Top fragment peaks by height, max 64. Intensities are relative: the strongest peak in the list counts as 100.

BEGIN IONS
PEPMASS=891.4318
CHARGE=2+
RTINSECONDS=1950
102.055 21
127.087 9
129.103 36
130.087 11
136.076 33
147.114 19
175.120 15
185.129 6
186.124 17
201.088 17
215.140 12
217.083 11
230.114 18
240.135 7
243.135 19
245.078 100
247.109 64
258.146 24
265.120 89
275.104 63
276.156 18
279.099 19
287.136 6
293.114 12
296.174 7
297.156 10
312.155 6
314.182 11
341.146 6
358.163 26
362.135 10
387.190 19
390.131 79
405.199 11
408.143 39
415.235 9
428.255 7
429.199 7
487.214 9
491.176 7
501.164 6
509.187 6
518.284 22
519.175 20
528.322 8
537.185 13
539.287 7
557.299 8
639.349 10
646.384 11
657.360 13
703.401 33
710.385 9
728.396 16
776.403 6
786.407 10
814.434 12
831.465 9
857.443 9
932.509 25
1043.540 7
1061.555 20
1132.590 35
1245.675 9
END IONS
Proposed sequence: EYDELAETQGKLEEK
Confidence: very strong, 99%
Elemental formula: C76H120N18O31
Theoretical neutral mass: 1780.8367 Da
Precursor mass error: +6.9 ppm
Intensity explained: 80%
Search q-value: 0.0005
Protein: Lysine-specific histone demethylase 1A (KDM1A, O60341)
Protein positions: 493-507
Protein's organism: Homo sapiens
Measured neutral mass: 1780.849 Da
Annotated peaks: a1 = 102.055, y1-H2O = 129.103, y1-NH3 = 130.087, imm Y = 136.076, y1 = 147.114, LA internal = 185.129, GK internal = 186.124, AE internal = 201.088, EL-CO internal = 215.140, DE-CO internal = 217.083, TQ internal = 230.114, EL internal = 243.135, DE internal = 245.078, y2-H2O = 258.146, a2 = 265.120, b2-H2O = 275.104, y2 = 276.156, YD internal = 279.099, TQG internal = 287.136, b2 = 293.114, QGK internal = 314.182, DEL internal = 358.163, y3-H2O = 387.190, b3-H2O = 390.131, y3 = 405.199, b3 = 408.143, TQGK internal = 415.235, GKLE internal = 428.255, DELA internal = 429.199, a4 = 509.187, y4 = 518.284, b4-H2O = 519.175, b4 = 537.185, y5 = 646.384, y6 = 703.401, y7-NH3 = 814.434, y7 = 831.465, y8 = 932.509, y9-H2O = 1043.540, y9 = 1061.555, y10 = 1132.590, y11 = 1245.675

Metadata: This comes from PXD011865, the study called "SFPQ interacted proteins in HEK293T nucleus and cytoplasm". Sample source (organism): Homo sapiens. Sample conditions: strain: HEK293T; material: cytoplasmic fraction; extract: anti-SFPQ immunoprecipitation. The sample was digested using trypsin. For these measurements the instrument was LTQ Orbitrap Elite and fragmentation was done by HCD.